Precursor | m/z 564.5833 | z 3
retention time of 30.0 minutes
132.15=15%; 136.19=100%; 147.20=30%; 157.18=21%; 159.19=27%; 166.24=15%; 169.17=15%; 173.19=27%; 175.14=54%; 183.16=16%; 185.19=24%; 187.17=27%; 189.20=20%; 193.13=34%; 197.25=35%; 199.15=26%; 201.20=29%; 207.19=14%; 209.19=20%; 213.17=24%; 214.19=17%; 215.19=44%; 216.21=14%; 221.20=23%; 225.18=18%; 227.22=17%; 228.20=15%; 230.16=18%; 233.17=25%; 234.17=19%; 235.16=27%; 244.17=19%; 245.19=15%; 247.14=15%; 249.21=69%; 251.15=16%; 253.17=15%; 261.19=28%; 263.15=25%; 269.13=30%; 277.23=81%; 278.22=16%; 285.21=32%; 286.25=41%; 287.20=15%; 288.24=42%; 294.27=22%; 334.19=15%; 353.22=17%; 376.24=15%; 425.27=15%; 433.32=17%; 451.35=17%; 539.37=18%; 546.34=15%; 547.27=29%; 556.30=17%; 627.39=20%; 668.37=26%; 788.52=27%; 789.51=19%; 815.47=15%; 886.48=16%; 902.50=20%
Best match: HMWDGYSFENHLR
Certainty: 0.99
Formula: C76H102N22O21S
Calculated mass: 1690.7311 Da
Error: -1.8 ppm
Intensity explained: 25%
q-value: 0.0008
Neutral mass: 1690.728 Da
Residues the ladder does not order: H1-M2, W3-G5
Assigned peaks: 136.19 (imm(Y)), 157.18 (y1-H2O), 159.19 (imm(W)), 175.14 (y1), 251.15 (b2-H2O), 269.13 (b2), 288.24 (y2), 425.27 (y3), 539.37 (y4), 627.39 (b5), 668.37 (y5), 815.47 (y6), 902.50 (y7)

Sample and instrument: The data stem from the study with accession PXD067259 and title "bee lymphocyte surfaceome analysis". The specimen is from Apis mellifera. Conditions of this sample: material: hemocytes; extract: cell-surface tryptic shaving peptides. Protease for the digest: trypsin. Fragmentation was carried out by HCD, with Orbitrap Exploris 240 as the instrument. Expect fragment mass errors of up to 0.5 m/z.